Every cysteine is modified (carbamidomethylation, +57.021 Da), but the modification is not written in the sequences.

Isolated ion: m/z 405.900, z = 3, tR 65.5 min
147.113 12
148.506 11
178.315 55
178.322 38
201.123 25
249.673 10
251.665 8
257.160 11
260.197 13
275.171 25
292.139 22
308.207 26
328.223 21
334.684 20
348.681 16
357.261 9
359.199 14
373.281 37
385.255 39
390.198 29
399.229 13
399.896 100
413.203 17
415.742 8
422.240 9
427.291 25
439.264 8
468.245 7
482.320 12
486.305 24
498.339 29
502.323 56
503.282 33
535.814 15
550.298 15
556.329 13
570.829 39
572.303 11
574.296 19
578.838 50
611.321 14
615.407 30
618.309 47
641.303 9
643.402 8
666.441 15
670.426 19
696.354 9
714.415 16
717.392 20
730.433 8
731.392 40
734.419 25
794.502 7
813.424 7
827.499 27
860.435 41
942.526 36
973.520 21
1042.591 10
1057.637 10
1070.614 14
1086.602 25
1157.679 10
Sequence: EGLSDVLEILK
Confidence in the match: 55%
Runners-up: EGLSDLVEILK (20%)
Two adjacent residues could be the other way round.
Observed mass: 1214.678 Da
Ion assignments (best match): 399.896 precursor-H2O^3; 502.323 y4; 618.309 c6; 860.435 c8; 731.392 c7; 373.281 y3; 615.407 y5; 308.207 y5^2; 1086.602 c10; 486.305 z4; 973.520 c9; 535.814 z10^2; 1070.614 z10; 260.197 y2; 147.113 y1; 696.354 b7-H2O; 357.261 z3; 251.665 y4^2

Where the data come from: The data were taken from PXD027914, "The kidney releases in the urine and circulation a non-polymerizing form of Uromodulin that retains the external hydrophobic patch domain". Sample details: organism: Homo sapiens; method: Orbitrap Fusion Lumos, trypsin digest, EThcD. Digestion: trypsin. Fragmentation | EThcD.